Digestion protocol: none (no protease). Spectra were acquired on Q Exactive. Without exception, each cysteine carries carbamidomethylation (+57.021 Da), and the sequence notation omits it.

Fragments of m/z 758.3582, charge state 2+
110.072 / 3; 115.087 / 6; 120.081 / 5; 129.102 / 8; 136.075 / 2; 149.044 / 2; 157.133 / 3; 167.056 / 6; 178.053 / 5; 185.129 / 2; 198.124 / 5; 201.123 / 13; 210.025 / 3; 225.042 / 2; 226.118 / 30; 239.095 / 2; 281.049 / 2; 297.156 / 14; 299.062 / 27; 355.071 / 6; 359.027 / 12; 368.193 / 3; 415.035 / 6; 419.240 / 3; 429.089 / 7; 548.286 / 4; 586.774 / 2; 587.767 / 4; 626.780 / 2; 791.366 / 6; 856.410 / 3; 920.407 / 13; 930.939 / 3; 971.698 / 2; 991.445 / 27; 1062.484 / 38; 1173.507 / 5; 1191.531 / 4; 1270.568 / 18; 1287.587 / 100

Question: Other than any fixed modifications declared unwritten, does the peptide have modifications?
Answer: Nope.

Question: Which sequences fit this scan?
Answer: DLPQAAEQDEMRL (prob. 99%)

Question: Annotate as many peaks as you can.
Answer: 198.12 = internal PQ-CO, 201.12 = a(2)+, 226.12 = internal PQ, 297.16 = internal PQA, 368.19 = internal PQAA, 419.24 = y(3)+, 548.29 = y(4)+, 586.77 = y(10)-H2O++, 791.37 = y(6)+, 920.41 = y(7)+, 991.45 = y(8)+, 1062.48 = y(9)+, 1173.51 = y(10)-NH3+, 1270.57 = y(11)-NH3+, 1287.59 = y(11)+

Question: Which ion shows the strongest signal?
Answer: The peak at m/z 1287.587 is y(11)+: the last 11 residues (PQAAEQDEMRL), charge 1+.

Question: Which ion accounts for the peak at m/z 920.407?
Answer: Ion y(7)+ is the peak at m/z 920.407: the last 7 residues (EQDEMRL), charge 1+.

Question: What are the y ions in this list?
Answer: y3, y4, y6, y7, y8, y9 and y11.